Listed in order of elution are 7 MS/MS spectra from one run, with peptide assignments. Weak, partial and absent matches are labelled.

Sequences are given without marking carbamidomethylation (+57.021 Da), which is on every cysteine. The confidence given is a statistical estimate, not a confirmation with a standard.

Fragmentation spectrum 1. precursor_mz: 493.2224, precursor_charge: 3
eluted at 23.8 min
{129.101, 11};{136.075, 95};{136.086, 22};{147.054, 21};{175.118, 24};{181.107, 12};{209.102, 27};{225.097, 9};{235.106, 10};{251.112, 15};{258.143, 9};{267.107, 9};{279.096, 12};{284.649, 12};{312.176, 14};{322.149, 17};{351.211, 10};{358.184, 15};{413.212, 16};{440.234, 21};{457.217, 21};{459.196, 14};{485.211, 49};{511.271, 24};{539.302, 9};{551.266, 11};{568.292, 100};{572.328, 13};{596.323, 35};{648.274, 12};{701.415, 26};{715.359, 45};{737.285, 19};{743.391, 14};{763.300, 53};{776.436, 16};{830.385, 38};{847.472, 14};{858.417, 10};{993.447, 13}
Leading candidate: [Delta:H(2)C(2)]-HSAYYDFGAQHR (80%)
Peaks accounted for:
- 136.075: immonium Y
- 136.086: a1
- 175.118: y1
- 235.106: int(AY)
- 251.112: b2
- 279.096: int(YD)
- 284.649: y5++
- 312.176: y2
- 322.149: b3
- 358.184: y6++
- 440.234: y3
- 457.217: a4
- 485.211: b4
- 511.271: y4
- 551.266: y5-NH3
- 568.292: y5
- 648.274: b5
- 715.359: y6
- 763.300: b6
- 830.385: y7
- 993.447: y8

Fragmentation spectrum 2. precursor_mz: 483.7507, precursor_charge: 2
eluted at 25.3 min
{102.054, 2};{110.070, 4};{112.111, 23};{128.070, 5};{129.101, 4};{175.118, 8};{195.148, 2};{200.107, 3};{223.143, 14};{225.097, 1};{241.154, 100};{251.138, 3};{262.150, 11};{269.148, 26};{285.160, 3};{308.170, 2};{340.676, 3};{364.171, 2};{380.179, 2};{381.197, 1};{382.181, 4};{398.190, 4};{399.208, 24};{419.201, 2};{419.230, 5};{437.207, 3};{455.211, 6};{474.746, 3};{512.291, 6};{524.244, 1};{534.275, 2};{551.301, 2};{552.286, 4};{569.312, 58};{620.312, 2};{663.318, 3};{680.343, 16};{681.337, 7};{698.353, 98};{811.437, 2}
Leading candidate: [Delta:H(2)C(2)]-ELEGIHSR (85%)
Peaks accounted for:
- 102.054: immonium E
- 110.070: immonium H
- 128.070: a1
- 175.118: y1
- 225.097: int(HS)
- 241.154: a2
- 251.138: b2-H2O
- 262.150: y2
- 269.148: b2
- 285.160: y5++
- 308.170: int(GIH)
- 340.676: y6-H2O++
- 380.179: b3-H2O
- 381.197: y3-H2O
- 382.181: y3-NH3
- 398.190: b3
- 399.208: y3
- 455.211: b4
- 474.746: precursor-H2O++
- 512.291: y4
- 551.301: y5-H2O
- 552.286: y5-NH3
- 569.312: y5
- 680.343: y6-H2O
- 698.353: y6
- 811.437: y7

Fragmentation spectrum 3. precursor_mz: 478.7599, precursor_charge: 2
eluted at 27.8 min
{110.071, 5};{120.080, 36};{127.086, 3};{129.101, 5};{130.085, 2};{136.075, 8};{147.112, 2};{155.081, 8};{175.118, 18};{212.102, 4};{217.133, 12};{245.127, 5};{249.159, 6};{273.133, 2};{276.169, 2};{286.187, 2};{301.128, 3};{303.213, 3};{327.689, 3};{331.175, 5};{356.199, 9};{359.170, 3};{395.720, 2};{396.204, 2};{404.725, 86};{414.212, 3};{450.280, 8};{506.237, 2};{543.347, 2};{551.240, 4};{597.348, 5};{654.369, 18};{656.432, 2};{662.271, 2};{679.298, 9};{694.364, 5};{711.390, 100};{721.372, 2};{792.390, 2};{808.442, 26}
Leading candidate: FPGGFFKR isolated at M+1 (99%)
Peaks accounted for:
- 120.080: immonium F
- 127.086: int(PG-CO)
- 155.081: int(PG)
- 175.118: y1
- 212.102: int(PGG)
- 217.133: a2
- 245.127: b2
- 276.169: int(FK)
- 286.187: y2-NH3
- 303.213: y2
- 327.689: y5++
- 331.175: a4
- 356.199: y6++
- 359.170: b4
- 404.725: y7++
- 450.280: y3
- 506.237: b5
- 597.348: y4
- 654.369: y5
- 694.364: y6-NH3
- 711.390: y6
- 808.442: y7

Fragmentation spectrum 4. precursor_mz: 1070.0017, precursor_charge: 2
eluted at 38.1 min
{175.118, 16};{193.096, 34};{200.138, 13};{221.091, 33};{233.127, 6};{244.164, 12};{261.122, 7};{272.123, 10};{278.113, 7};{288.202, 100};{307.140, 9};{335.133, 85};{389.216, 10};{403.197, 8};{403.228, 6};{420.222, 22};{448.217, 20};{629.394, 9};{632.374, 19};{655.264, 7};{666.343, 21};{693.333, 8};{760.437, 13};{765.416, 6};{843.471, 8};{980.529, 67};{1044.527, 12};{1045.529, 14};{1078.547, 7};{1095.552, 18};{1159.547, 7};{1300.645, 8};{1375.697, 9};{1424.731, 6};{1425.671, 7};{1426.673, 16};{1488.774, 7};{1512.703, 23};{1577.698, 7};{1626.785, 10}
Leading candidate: GYNIISGGTDN[Deamidated]HM[Oxidation]MLIDLR isolated at M+2 (90%)
Peaks accounted for:
- 175.118: y1
- 193.096: a2
- 221.091: b2
- 278.113: int(YN)
- 288.202: y2
- 307.140: a3
- 335.133: b3
- 403.228: y3
- 420.222: a4
- 448.217: b4
- 629.394: y5
- 760.437: y6
- 843.471: y7-CH4SO
- 980.529: y8-CH4SO
- 1044.527: y8
- 1045.529: y8 isotope
- 1095.552: y9-CH4SO
- 1159.547: y9
- 1425.671: y13-CH4SO
- 1426.673: y13-CH4SO isotope
- 1512.703: y14-CH4SO

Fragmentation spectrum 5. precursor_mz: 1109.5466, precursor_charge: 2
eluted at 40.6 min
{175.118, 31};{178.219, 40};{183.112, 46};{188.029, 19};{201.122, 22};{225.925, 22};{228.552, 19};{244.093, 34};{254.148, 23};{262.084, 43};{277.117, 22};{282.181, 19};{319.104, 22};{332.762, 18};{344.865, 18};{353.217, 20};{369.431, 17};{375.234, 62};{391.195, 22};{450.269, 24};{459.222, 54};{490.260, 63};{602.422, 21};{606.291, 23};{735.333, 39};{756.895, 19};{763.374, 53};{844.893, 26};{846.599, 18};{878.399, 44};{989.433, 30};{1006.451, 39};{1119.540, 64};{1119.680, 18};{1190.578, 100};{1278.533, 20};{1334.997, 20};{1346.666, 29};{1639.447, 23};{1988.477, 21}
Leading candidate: ISVGLDGDNGVALQDCIDISR isolated at M+1 (80%); alternatively ISVGLDGDN[Deamidated]GVALQDCIDISR (5%)
Peaks accounted for, assuming the first:
- 175.118: y1
- 183.112: b2-H2O
- 201.122: b2
- 244.093: int(QD)
- 282.181: b3-H2O
- 375.234: y3
- 490.260: y4
- 763.374: y6
- 878.399: y7
- 989.433: y8-NH3
- 1006.451: y8
- 1119.540: y9
- 1190.578: y10
- 1346.666: y12

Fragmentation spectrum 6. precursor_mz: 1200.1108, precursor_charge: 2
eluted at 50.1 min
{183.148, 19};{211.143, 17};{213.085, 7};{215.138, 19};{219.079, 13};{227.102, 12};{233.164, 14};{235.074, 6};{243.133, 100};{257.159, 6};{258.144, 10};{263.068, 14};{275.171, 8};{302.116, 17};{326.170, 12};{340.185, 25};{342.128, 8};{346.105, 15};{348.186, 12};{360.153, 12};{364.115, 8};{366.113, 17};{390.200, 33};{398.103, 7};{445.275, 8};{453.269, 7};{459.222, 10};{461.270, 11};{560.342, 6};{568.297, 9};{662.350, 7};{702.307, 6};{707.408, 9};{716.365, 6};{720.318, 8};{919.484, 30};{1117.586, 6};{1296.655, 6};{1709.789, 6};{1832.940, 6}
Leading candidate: LEFIPLELDFGTM[Oxidation]TLTDAVQK isolated at M+2 (60%)
Peaks accounted for:
- 215.138: a2
- 243.133: b2
- 257.159: y2-H2O
- 258.144: y2-NH3
- 275.171: y2
- 340.185: int(PLE)
- 390.200: b3
- 445.275: y4
- 453.269: int(IPLE)
- 568.297: int(PLELD)

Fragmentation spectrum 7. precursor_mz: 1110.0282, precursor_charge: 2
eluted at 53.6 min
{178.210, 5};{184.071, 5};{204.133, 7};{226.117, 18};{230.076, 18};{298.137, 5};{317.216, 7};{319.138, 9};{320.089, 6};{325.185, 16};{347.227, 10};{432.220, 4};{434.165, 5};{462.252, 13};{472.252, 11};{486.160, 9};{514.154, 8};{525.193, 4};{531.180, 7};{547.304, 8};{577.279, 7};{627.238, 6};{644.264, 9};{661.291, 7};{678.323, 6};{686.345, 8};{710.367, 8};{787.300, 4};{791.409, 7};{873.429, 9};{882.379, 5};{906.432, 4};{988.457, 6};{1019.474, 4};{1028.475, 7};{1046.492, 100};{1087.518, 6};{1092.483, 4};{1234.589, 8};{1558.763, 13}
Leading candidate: NN[Deamidated]FGNLPQVFVDYYTELGK (70%); alternatively N[Deamidated]NFGNLPQVFVDYYTELGK (30%)
Peaks accounted for, assuming the first:
- 204.133: y2
- 230.076: b2
- 317.216: y3
- 319.138: int(FGN)
- 325.185: int(NLP)
- 432.220: int(FGNL)
- 434.165: b4
- 472.252: int(PQVF)
- 531.180: b5-NH3
- 547.304: y5
- 644.264: b6-NH3
- 661.291: b6
- 686.345: int(PQVFVD)
- 710.367: y6
- 873.429: y7
- 988.457: y8
- 1087.518: y9
- 1234.589: y10
- 1558.763: y13

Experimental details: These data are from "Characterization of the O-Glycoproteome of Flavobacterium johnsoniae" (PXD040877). Source species: Flavobacterium johnsoniae UW101. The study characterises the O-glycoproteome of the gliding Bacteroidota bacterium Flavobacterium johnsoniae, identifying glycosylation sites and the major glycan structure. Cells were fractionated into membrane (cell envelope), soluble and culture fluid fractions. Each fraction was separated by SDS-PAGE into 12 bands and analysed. Experimental condition: strain: UW101; material: soluble fraction; extract: SDS-PAGE gel bands, trypsin digest. Proteolysis: trypsin. Measurements were performed with Orbitrap Fusion Lumos as the instrument.